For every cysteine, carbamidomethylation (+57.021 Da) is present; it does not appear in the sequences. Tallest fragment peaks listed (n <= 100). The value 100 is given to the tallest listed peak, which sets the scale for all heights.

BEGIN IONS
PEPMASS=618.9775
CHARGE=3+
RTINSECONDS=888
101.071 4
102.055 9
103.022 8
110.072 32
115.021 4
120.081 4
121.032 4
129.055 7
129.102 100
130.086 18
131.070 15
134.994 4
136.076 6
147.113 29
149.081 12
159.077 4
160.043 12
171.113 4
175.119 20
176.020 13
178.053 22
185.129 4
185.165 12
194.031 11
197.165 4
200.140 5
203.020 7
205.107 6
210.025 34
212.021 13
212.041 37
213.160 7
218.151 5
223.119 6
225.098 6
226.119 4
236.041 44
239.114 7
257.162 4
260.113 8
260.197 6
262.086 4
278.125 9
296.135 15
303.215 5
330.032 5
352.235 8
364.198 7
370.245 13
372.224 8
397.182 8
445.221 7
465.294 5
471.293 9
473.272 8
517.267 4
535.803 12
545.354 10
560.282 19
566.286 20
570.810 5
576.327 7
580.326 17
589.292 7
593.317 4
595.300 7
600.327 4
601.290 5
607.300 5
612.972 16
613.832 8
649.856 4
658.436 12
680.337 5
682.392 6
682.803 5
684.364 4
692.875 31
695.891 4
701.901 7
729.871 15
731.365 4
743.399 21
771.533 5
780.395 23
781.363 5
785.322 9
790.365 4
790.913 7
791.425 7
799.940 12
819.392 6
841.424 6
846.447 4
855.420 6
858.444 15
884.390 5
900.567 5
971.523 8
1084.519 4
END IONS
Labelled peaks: 147.113 y1 +K, 218.151 y2 +A, 372.224 y4 +PG, 473.272 y5 +T, 858.444 y9, 971.523 y10 +I, 535.803 y11++ +V, 593.317 y12++ +D, 649.856 y13++ +L, 729.871 y14++ +C, 780.395 y15++ +T, 566.286 y16+++ +H, 595.300 y17+++ +S, 159.077 b2 +AS, 296.135 b3 +H, 397.182 b4 +T, 785.322 b7 +CLD, 884.390 b8 +V, 819.392 b16++, 129.102 y1-H2O, 130.086 y1-NH3, 200.140 y2-H2O, 257.162 y3-H2O, 841.424 y9-NH3, 278.125 b3-H2O, 612.972 p-H2O+++, 226.119 PGA internal, 110.072 immonium H
Best match: ASHTCLDVIGGRDTPGAK, almost certain
Elemental formula: C76H127N25O27S
Share of listed intensity explained: 37%
Bond coverage: 13 of 17
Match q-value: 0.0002
Stretches of unproven order: G10-D13, P15-G16

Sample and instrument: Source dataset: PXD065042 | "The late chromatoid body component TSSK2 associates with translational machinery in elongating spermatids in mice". The sample was obtained from Mus musculus. Experimental condition: strain: C57BL/6; material: testis lysate; treatment: anti-TSSK2 immunoprecipitation; extract: co-immunoprecipitation on Protein G beads. Proteins were cut into peptides with trypsin. For these measurements the instrument was Q Exactive HF and fragmentation was done by HCD.